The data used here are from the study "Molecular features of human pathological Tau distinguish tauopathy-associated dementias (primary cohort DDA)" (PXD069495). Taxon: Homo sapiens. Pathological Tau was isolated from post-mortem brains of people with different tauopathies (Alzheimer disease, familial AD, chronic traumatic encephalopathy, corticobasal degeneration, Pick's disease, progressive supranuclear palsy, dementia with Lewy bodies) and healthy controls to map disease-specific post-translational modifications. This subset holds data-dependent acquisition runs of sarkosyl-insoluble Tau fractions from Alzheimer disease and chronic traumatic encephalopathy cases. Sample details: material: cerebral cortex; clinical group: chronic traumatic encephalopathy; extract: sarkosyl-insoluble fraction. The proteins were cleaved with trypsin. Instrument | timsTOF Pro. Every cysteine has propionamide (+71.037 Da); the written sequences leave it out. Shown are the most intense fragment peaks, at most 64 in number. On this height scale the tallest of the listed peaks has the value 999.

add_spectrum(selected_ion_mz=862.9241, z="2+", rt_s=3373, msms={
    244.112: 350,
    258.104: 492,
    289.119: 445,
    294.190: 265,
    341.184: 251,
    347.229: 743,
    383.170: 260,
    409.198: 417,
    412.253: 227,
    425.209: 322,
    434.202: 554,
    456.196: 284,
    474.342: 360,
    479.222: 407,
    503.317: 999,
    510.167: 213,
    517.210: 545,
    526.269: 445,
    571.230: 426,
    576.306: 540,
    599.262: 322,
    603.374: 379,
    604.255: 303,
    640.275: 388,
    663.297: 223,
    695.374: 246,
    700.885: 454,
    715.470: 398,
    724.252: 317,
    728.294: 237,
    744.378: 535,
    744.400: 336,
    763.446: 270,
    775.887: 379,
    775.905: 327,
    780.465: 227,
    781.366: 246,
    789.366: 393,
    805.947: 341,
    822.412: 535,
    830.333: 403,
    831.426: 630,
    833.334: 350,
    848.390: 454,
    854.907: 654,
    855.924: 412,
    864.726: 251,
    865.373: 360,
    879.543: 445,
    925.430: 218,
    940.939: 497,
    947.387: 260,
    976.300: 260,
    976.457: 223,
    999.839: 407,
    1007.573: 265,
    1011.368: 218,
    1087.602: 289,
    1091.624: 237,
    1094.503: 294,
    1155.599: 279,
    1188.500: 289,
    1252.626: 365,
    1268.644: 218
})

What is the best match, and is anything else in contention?
1. CPANNM(ox)EYLVGVSIK [99%]

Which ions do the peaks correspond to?
a2 (244.112) | y3 (347.229) | y5 (503.317) | b5 (571.230) | y7 (715.470) | y14^2 (775.905) | y9 (1007.573) | y11 (1268.644)

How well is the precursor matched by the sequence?
Theoretical m/z = 862.9209, thus error = +3.7 ppm.

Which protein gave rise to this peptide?
Intermembrane lipid transfer protein VPS13C (VPS13C, Q709C8), residues 2842 to 2856.